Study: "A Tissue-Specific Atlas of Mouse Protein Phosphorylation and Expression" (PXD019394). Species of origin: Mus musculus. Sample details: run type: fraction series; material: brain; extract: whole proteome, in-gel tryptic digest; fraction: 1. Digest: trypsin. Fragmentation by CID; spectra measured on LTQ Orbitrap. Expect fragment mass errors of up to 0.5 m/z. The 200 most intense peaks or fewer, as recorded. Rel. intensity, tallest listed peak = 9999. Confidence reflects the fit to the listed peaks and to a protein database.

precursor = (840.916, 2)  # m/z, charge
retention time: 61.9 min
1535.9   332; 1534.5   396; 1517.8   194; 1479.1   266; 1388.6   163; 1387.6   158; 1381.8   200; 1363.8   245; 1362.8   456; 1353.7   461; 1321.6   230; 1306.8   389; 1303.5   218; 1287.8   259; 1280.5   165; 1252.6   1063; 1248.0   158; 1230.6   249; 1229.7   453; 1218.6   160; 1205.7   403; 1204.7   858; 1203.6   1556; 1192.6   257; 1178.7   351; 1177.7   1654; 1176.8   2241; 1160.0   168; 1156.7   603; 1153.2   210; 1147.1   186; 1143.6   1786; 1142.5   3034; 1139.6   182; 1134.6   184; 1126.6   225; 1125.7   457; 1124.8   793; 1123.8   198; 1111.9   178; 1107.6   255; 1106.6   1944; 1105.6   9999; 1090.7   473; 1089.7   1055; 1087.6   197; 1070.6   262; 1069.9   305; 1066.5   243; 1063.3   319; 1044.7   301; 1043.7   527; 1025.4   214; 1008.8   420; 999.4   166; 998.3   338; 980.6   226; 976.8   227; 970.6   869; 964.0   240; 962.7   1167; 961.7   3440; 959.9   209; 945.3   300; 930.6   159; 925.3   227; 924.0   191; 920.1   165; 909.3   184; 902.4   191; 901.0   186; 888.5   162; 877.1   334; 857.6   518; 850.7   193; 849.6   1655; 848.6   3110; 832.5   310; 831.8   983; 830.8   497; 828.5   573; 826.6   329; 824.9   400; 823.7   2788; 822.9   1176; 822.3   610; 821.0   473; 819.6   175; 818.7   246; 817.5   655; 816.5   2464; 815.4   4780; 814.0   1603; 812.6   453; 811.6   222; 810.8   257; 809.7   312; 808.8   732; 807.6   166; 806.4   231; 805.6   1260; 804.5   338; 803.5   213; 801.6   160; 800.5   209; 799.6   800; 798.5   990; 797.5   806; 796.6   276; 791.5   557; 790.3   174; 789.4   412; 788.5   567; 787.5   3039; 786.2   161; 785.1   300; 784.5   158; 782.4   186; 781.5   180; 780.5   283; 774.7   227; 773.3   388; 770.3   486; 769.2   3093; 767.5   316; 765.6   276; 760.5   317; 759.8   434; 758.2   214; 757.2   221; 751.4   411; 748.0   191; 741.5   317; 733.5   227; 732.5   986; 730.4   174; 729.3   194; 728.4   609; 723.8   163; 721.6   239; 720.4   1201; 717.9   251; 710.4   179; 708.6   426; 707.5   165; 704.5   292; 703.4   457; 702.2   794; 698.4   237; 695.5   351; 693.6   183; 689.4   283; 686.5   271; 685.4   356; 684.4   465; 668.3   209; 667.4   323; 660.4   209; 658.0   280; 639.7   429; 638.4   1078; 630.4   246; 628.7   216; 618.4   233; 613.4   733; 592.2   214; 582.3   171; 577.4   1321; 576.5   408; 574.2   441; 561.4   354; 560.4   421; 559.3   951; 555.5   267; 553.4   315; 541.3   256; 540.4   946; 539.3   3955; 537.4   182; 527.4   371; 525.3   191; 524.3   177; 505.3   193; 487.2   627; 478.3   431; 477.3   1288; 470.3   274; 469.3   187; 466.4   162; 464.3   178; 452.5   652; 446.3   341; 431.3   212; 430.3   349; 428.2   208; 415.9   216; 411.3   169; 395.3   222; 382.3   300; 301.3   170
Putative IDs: {"GSC(pam)GESQLPLVSSAFK": 0.90}
Modified residues: propionamide on C3
Formula: C72H117N19O25S
Monoisotopic mass: 1679.8189 Da
Matched intensity: 35%
Order not shown by the fragments: G1-S2, G4-E5, S13-K16
Ion assignments: 477.3 is a5+, 487.2 is b5-H2O+, 539.3 is y5+, 540.4 is y5+ isotope, 592.2 is b6+, 638.4 is y6+, 720.4 is b7+, 751.4 is y7+, 769.2 is y14++, 815.4 is b8-H2O+, 816.5 is b8-H2O+ isotope, 831.8 is precursor-H2O++, 848.6 is y8+, 849.6 is y8+ isotope, 961.7 is y9+, 962.7 is y9+ isotope, 1089.7 is y10+, 1090.7 is y10+ isotope, 1142.5 is b11+, 1143.6 is b11+ isotope, 1176.8 is y11+, 1177.7 is y11+ isotope, 1229.7 is b12+, 1230.6 is b12+ isotope, 1287.8 is y12-H2O+, 1362.8 is y13+, 1363.8 is y13+ isotope